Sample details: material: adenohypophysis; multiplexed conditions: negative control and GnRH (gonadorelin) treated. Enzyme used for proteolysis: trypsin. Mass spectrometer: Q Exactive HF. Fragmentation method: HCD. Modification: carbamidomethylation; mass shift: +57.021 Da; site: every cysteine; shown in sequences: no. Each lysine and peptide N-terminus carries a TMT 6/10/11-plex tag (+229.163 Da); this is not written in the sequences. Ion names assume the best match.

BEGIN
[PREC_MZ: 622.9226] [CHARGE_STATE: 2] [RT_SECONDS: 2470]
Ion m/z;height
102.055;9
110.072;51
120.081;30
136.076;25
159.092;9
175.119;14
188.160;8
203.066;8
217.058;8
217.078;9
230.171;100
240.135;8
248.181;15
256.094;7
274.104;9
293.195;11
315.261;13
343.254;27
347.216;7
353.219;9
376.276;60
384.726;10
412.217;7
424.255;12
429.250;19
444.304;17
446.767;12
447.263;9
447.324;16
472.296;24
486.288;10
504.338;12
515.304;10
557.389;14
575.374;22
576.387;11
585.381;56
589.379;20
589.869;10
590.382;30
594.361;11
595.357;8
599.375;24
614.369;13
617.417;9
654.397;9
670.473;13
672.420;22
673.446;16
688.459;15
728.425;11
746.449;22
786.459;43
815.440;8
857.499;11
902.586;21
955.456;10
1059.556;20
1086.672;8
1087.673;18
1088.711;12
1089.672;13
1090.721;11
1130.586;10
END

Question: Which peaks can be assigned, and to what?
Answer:
376.276: y1 +K
504.338: y2 +Q
575.374: y3 +A
688.459: y4 +I
902.586: y6 +TI
343.254: b1 +L
444.304: b2 +T
557.389: b3 +I
670.473: b4 +I
315.261: a1
230.171: tag ion

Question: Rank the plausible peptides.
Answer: LTIIAQK (99%)

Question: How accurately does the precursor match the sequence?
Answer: The m/z should be 622.9208 in theory, so the error is +3.0 ppm.